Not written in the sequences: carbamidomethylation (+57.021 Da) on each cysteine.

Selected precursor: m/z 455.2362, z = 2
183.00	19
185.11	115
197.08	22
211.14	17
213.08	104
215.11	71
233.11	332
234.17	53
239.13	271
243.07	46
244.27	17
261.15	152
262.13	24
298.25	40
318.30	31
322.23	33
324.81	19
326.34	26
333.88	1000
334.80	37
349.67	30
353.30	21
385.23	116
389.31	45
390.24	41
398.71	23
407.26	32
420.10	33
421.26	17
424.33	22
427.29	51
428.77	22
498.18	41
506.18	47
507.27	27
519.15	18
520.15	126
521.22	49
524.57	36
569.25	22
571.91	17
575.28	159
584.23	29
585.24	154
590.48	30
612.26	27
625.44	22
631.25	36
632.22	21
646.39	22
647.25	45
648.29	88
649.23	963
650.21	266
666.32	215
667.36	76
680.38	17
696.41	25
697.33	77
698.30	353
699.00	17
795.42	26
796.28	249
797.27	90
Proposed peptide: LFEMAYK(+8.01), probability 99%
Mods: a heavy SILAC label on K7
Molecular formula: C37[13C]6H64N6[15N]2O11S
Theoretical neutral mass: 908.4557 Da
Error: +2.3 ppm
Explained intensity: 38%
From protein: Stress-70 protein, mitochondrial (HSPA9, P38646)
Species: Homo sapiens
Measured neutral mass: 908.458 Da
Order not shown by the fragments: A5-K7
Labelled peaks: a2 (233.11), b2-H2O (243.07), b2 (261.15), y3 (389.31), y4 (520.15), b4 (521.22), y5-H2O (631.25), y5 (649.23), y5 13C (650.21), y6 (796.28), y6 13C (797.27)

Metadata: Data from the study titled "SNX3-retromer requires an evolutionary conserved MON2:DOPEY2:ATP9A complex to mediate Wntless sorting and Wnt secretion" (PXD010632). The sample derives from Homo sapiens. Sample details: strain: RPE-1; material: cell lysate; extract: GFP nanotrap immunoprecipitation; silac channels: GFP (light), GFP-SNX3 (medium), GFP-SNX12 (heavy). Digested with trypsin. Acquisition: CID on LTQ Orbitrap Velos. Fragments were measured at unit resolution, so match them within 0.5 m/z.